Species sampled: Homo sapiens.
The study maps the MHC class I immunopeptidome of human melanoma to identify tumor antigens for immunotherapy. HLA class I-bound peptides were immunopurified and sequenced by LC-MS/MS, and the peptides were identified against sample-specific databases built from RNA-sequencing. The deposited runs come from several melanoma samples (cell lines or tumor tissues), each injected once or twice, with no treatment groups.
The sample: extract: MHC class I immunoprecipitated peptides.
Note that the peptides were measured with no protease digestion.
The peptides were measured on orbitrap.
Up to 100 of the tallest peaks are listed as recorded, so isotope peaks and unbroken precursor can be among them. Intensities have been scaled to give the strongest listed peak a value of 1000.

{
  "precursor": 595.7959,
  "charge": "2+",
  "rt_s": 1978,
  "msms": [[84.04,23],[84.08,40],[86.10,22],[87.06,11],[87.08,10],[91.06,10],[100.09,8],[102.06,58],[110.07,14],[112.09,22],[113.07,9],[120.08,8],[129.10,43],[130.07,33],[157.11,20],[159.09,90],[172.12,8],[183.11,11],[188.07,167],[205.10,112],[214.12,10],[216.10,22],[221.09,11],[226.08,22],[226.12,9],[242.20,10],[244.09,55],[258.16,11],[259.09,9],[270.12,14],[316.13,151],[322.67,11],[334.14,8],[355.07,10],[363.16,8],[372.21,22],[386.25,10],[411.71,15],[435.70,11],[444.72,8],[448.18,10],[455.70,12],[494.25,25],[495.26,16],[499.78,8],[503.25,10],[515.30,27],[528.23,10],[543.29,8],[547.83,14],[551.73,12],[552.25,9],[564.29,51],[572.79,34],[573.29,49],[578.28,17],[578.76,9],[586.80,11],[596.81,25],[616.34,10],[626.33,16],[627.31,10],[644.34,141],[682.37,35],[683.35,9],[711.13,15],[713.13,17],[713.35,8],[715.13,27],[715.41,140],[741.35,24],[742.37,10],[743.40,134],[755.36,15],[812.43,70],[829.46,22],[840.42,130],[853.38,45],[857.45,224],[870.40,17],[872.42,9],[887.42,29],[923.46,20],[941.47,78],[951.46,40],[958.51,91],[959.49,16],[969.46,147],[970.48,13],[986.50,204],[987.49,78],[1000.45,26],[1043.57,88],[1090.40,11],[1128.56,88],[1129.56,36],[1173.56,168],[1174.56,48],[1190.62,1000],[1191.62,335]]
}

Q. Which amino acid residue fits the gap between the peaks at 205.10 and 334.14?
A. The difference is 129.04, which corresponds to glutamate (E), residue mass 129.04.

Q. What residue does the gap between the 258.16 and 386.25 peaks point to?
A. Subtraction gives 128.09, which matches the residue mass of lysine (K) (128.09).

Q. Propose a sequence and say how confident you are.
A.
1. RTKEEVNEW, probability 0.99

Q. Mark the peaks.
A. imm E-H2O at 84.04 | imm K-NH3 at 84.08 | imm N at 87.06 | imm E at 102.06 | imm R-NH3 at 112.09 | imm W at 159.09 | y1 at 205.10 | b2 at 258.16 | y2-H2O at 316.13 | b5²⁺ at 322.67 | y2 at 334.14 | b6²⁺ at 372.21 | b3 at 386.25 | y3 at 448.18 | b4 at 515.30 | p-H2O²⁺ at 586.80 | a5 at 616.34 | b5-H2O at 626.33 | b5-NH3 at 627.31 | b5 at 644.34 | a6 at 715.41 | b6 at 743.40 | a7 at 829.46 | b7-NH3 at 840.42 | b7 at 857.45 | b8-NH3 at 969.46 | b8 at 986.50

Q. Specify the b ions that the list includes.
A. b2, b3, b4, b5, b6, b7 and b8.

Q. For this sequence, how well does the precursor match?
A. With a calculated m/z of 595.7937, the error comes to +3.8 ppm.

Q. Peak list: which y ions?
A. y1, y2 and y3.